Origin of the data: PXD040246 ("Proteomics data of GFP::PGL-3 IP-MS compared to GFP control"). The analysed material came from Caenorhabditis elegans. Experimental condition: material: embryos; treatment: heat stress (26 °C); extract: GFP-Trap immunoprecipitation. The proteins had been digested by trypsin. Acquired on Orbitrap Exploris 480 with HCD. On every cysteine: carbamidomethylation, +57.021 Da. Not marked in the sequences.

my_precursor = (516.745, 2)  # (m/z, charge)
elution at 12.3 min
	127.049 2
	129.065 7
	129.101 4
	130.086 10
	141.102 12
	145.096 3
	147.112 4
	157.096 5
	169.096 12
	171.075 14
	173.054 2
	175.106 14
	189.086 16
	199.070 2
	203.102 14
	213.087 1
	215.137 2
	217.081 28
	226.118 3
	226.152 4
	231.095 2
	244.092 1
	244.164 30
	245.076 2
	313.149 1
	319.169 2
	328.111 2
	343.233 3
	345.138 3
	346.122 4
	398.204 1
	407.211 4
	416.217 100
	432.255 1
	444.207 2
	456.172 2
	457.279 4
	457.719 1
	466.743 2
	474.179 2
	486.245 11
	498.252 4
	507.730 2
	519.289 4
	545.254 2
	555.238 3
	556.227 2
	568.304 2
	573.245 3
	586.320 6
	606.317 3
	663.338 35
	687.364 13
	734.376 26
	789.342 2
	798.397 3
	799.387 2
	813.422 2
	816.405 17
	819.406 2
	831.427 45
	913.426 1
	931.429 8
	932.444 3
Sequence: TDETENVPK, probability 0.99
Theoretical neutral mass: 1031.4771 Da
Explained intensity: 32%
Cleavages seen: 8 of 8
Source protein: RRM domain-containing protein (hrpu-2, G4SPY0)
Protein positions: 2-10
Precursor neutral mass: 1031.475 Da
Order taken from the database: none
Labelled peaks: 147.112 y1+ +K, 244.164 y2+ +P, 343.233 y3+ +V, 457.279 y4+ +N, 586.320 y5+ +E, 687.364 y6+ +T, 816.405 y7+ +E, 931.429 y8+ +D, 217.081 b2+ +TD, 346.122 b3+ +E, 129.101 y1-H2O+, 130.086 y1-NH3+, 226.152 y2-H2O+, 568.304 y5-H2O+, 798.397 y7-H2O+, 799.387 y7-NH3+, 913.426 y8-H2O+, 199.070 b2-H2O+, 328.111 b3-H2O+, 189.086 a2+, 345.138 int(TEN), 444.207 int(TENV), 474.179 int(ETEN)